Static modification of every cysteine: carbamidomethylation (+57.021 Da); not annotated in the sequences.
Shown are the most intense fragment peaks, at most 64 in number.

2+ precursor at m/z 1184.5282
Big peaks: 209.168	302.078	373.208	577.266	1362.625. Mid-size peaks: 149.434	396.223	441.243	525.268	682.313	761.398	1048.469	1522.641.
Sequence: AAANLEEFCGGSLNEDIGM(ox)PEK (0.90)
Formula: C98H154N26O38S2; Calculated mass: 2367.0359 Da; Precursor mass error: +2.5 ppm; Matched intensity: 50%; Bonds covered: 6 of 21; Organism: Arabidopsis thaliana
Fragment matches: {"373.21": "y3", "441.24": "b5", "577.27": "y5", "682.31": "b7-NH3", "1048.47": "y9", "1362.63": "y13", "1522.64": "y14"}

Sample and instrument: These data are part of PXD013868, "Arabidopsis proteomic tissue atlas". Species of origin: Arabidopsis thaliana. Protease: trypsin. The peptide ions were fragmented by HCD; the mass spectrometer was Q Exactive HF.